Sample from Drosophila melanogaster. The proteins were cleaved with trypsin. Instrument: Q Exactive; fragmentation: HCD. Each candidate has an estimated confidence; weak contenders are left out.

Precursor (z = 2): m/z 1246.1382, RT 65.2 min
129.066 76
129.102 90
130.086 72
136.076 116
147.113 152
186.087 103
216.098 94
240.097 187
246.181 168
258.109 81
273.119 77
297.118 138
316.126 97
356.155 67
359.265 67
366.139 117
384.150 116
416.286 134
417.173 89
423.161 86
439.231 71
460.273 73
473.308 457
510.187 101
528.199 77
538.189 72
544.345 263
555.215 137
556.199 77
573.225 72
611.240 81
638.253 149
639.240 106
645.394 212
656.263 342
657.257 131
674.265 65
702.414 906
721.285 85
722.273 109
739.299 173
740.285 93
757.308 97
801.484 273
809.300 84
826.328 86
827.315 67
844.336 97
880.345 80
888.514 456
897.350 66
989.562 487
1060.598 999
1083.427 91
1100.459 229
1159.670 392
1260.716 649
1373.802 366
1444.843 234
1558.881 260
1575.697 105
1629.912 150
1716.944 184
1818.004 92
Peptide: EQGSGNTTSANALTVATSVGTAGGLVK
Estimated probability: 99%
Modified residues: none; Chemical formula: C102H175N31O41; Error: +2.3 ppm; Backbone bonds with an ion: 22 of 26; Organism: Drosophila melanogaster
Explained peaks: {"internal AG": 129.07, "y_1-H2O+": 129.10, "y_1-NH3+": 130.09, "y_1+": 147.11, "internal QG": 186.09, "internal NT": 216.10, "b_2-H2O+": 240.10, "y_2+": 246.18, "b_2+": 258.11, "internal QGS": 273.12, "b_3-H2O+": 297.12, "internal GSGN": 316.13, "y_3+": 359.27, "b_4-H2O+": 384.15, "y_4+": 416.29, "y_5+": 473.31, "y_6+": 544.35, "b_6-H2O+": 555.22, "b_6-NH3+": 556.20, "b_6+": 573.23, "y_7+": 645.39, "b_7-H2O+": 656.26, "y_8+": 702.41, "b_8-H2O+": 757.31, "y_9+": 801.48, "b_9-H2O+": 844.34, "y_10+": 888.51, "y_11+": 989.56, "y_12+": 1060.60, "b_12-H2O+": 1100.46, "y_13+": 1159.67, "y_14+": 1260.72, "y_15+": 1373.80, "y_16+": 1444.84, "y_17+": 1558.88, "y_18+": 1629.91, "y_19+": 1716.94, "y_20+": 1818.00}